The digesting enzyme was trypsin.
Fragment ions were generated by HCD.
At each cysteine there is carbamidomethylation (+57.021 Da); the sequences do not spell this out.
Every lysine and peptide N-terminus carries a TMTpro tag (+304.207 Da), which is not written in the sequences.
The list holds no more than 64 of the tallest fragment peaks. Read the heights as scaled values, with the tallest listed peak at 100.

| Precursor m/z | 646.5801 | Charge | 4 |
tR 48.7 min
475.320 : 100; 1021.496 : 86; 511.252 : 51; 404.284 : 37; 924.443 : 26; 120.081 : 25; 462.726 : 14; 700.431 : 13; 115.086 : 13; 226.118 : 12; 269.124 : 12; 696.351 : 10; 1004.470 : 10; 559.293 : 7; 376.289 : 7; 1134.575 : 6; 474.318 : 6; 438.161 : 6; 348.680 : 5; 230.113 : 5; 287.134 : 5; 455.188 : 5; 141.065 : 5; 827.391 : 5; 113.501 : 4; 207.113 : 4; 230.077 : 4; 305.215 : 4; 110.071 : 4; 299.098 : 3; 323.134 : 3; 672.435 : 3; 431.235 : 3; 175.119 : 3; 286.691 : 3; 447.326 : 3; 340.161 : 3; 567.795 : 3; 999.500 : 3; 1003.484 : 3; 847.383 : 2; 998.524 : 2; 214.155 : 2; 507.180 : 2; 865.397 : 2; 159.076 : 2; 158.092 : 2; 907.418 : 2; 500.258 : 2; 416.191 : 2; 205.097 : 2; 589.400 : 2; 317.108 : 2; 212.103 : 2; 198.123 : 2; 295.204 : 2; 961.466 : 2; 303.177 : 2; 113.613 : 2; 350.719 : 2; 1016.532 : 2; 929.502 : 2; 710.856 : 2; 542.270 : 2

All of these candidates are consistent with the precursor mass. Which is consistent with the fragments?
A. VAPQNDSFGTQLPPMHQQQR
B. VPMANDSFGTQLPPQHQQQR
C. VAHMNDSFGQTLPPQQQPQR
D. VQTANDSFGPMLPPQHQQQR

Candidate A.

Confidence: 99%
Peaks accounted for: 175.12 (y_1) | 303.18 (y_2) | 431.24 (y_3) | 559.29 (y_4) | 696.35 (y_5) | 348.68 (y_5^2) | 827.39 (y_6) | 924.44 (y_7) | 462.73 (y_7^2) | 1021.50 (y_8) | 511.25 (y_8^2) | 1134.58 (y_9) | 567.80 (y_9^2) | 710.86 (y_12^2) | 404.28 (b_1) | 475.32 (b_2) | 700.43 (b_4) | 929.50 (b_6) | 1016.53 (b_7) | 158.09 (y_1-17) | 542.27 (y_4-17) | 907.42 (y_7-17) | 1004.47 (y_8-17) | 998.52 (b_7-18) | 999.50 (b_7-17) | 376.29 (a_1) | 447.33 (a_2) | 672.44 (a_4) | 141.07 (int. GT-18) | 159.08 (int. GT) | 198.12 (int. PQ-28) | 205.10 (int. FG) | 212.10 (int. TQ-18) | 226.12 (int. PQ) | 230.08 (int. ND) | 230.11 (int. TQ) | 269.12 (int. GTQ-18) | 287.13 (int. GTQ) | 299.10 (int. NDS-18) | 317.11 (int. NDS) | 340.16 (int. PQN) | 455.19 (int. PQND) | 110.07 (imm H) | 120.08 (imm F) | 305.22 (cleaved tag)